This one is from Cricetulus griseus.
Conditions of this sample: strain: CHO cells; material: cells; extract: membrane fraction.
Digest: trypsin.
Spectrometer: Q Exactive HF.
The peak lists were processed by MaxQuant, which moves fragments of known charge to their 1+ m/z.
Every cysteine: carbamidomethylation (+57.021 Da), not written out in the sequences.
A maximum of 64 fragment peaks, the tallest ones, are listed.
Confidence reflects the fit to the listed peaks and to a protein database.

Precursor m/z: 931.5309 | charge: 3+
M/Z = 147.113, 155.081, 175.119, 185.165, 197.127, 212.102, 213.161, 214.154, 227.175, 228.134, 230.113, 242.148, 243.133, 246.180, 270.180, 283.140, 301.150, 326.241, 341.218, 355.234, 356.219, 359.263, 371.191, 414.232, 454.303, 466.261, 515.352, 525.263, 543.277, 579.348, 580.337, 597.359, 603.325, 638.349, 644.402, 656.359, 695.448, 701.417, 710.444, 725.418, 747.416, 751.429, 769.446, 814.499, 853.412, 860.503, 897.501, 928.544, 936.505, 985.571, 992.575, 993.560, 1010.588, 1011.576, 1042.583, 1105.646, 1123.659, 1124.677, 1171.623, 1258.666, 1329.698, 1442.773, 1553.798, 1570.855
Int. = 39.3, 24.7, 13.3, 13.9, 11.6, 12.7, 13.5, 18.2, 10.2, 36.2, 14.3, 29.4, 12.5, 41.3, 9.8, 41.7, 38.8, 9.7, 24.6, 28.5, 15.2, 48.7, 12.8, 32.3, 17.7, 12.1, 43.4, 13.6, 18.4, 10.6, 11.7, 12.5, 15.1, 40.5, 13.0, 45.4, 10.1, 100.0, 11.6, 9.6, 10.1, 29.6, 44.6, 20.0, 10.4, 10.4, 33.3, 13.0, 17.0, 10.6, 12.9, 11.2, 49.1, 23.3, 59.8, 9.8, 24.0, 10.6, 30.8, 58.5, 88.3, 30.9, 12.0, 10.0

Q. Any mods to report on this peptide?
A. No reportable modification.

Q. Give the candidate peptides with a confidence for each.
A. ATQIELLQLLVQIASENNLGEGVIVK - confident

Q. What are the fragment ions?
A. [(147.113, "y1"), (246.180, "y2"), (359.263, "y3"), (515.352, "y5"), (644.402, "y6"), (701.417, "y7"), (814.499, "y8"), (928.544, "y9"), (1042.583, "y10"), (1171.623, "y11"), (1258.666, "y12"), (1329.698, "y13"), (1442.773, "y14"), (1570.855, "y15"), (301.150, "b3"), (414.232, "b4"), (543.277, "b5"), (656.359, "b6"), (769.446, "b7"), (897.501, "b8"), (1010.588, "b9"), (1123.659, "b10"), (1553.798, "y15-NH3"), (155.081, "b2-H2O"), (283.140, "b3-H2O"), (525.263, "b5-H2O"), (638.349, "b6-H2O"), (751.429, "b7-H2O"), (992.575, "b9-H2O"), (993.560, "b9-NH3"), (1105.646, "b10-H2O"), (185.165, "int(LV-CO)"), (212.102, "int(TQ-H2O)"), (213.161, "int(LV)"), (214.154, "int(QI-CO)"), (227.175, "int(LL)"), (228.134, "int(VQ)"), (230.113, "int(TQ)"), (242.148, "int(QI)"), (243.133, "int(IE)"), (270.180, "int(GVI)"), (326.241, "int(LLV)"), (341.218, "int(LVQ)"), (355.234, "int(LLQ)"), (356.219, "int(IEL)"), (371.191, "int(QIE)"), (454.303, "int(QLLV)")]

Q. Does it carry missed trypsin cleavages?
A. Missed sites: 0.

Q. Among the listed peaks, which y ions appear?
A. y1, y2, y3, y5, y6, y7, y8, y9, y10, y11, y12, y13, y14 and y15.